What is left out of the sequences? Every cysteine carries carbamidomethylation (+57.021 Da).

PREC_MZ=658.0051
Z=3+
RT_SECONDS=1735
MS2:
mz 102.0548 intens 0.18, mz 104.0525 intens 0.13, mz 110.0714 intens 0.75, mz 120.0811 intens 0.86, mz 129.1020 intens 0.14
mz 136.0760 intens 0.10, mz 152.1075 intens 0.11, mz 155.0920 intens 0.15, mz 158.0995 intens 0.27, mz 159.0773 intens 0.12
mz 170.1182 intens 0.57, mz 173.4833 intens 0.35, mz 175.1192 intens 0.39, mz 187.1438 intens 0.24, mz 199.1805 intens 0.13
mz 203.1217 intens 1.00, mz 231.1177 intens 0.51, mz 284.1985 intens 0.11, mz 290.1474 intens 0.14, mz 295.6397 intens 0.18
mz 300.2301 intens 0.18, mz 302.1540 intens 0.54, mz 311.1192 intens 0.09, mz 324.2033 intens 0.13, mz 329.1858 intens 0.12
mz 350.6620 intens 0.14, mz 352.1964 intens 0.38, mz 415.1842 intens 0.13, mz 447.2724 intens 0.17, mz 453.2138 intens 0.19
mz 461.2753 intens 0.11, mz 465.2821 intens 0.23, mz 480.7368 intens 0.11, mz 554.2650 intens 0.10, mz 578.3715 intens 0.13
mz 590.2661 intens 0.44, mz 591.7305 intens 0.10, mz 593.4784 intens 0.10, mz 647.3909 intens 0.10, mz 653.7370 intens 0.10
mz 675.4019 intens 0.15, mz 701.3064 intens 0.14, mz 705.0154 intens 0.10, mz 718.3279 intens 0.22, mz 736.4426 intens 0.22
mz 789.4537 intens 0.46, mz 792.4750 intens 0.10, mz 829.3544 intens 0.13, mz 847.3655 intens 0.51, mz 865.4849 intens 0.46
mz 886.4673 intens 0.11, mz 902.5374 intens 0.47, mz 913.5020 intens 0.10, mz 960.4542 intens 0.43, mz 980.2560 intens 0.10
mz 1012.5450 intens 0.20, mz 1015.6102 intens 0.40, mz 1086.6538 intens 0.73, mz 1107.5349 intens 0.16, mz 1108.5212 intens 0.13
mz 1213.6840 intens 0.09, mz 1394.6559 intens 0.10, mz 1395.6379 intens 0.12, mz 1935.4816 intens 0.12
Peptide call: HK[+86.0368]LLSAEFLEQHYDR
ID confidence: 90%
Matched intensity: 48%
Bond coverage: 12 of 14
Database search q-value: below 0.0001
Stretches of unproven order: H1-K2, S5-A6
Peak labels:
mz,ion
175.1192,y1
290.1474,y2
453.2138,y3
590.2661,y4
295.6397,y4^2+
718.3279,y5
847.3655,y6
960.4542,y7
480.7368,y7^2+
1107.5349,y8
554.2650,y8^2+
1394.6559,y11
352.1964,b2
465.2821,b3
578.3715,b4
736.4426,b6
865.4849,b7
1012.5450,b8
701.3064,y5-NH3
350.6620,y5-H2O^2+
829.3544,y6-H2O
415.1842,y6-H2O^2+
447.2724,b3-H2O
647.3909,b5-H2O
324.2033,a2
159.0773,internal-SA
102.0548,Imm-E
110.0714,Imm-H
120.0811,Imm-F
136.0760,Imm-Y

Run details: Sample from Mus musculus. Proteolysis: trypsin. Mass spectrometer Q Exactive Plus, fragmentation HCD.